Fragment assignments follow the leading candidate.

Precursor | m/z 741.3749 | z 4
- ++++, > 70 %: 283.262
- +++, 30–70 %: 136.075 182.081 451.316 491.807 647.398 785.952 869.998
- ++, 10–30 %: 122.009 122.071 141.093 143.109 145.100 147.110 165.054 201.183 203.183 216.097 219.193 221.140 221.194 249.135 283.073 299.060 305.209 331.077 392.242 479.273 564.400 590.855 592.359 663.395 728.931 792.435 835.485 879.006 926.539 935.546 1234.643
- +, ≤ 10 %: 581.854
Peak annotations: imm Y (136.08); b9 2+ (785.95); b11-H2O 2+ (870.00); b4 2+ (491.81); b7 2+ (647.40); y1 (182.08); b8 2+ (728.93); b11 2+ (879.01); b12-H2O 2+ (926.54); b12 2+ (935.55); b10 2+ (835.49); y2 (331.08); b1 (392.24); whole tag (305.21); b6 2+ (590.86); internal-TGG (216.10); b6-H2O 2+ (581.85)
Peptide: [+304.2054]-STGK[+304.2054]PTLYNVSLIMSDTGGTC[+45.9877]Y
Confidence: very likely, 90%

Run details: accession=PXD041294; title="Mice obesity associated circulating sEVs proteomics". Conditions of this sample: organism: Mus musculus; strain: C57BL/6; material: circulating small extracellular vesicles from blood; extract: ultracentrifugation-purified small extracellular vesicles, tryptic peptides; diet: control diet and high fat diet samples mixed (iTRAQ). Digestion was done with trypsin. Spectra from Q Exactive.